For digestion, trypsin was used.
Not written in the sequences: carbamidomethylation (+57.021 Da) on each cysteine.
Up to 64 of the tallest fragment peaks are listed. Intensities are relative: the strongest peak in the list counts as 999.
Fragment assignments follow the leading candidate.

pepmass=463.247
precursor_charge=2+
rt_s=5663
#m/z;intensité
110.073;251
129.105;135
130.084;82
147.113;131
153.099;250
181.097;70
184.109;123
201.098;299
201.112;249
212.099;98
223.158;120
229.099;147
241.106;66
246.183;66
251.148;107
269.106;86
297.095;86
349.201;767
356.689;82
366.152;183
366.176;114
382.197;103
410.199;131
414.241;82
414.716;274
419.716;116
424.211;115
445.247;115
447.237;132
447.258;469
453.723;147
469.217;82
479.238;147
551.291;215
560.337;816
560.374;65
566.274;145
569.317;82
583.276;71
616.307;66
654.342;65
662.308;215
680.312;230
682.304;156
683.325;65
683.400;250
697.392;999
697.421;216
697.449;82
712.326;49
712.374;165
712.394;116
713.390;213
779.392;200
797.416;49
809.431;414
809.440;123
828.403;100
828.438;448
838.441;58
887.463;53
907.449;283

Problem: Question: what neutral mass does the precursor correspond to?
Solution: It comes to 924.479 Da, via (m/z − 1.00728) × 2.

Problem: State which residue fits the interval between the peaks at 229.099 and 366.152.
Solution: Observed difference: 137.053. Matching residue: histidine (H). Residue mass: 137.059.

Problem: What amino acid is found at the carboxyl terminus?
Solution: K = lysine.

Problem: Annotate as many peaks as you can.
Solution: y1 +K 147.113, y2 +V 246.183, y4 +SN 447.258, y5 +I 560.337, y6 +H 697.392, y6++ 349.201, y7 +M 828.438, y7++ 414.716, b2 +PM 229.099, b3 +H 366.152, b4 +I 479.238, b5 +S 566.274, b6 +N 680.312, b7 +V 779.392, y1-NH3 130.084, b6-H2O 662.308, internal HI 251.148, internal MH 269.106, internal MHIS 469.217, Imm-H 110.073

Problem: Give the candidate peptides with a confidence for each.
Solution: PMHISNVK
Reliability: firm

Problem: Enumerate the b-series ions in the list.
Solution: b2, b3, b4, b5, b6 and b7.

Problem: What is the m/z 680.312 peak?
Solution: The signal at m/z 680.312 corresponds to b6, namely the first 6 residues (PMHISN), charge 1+.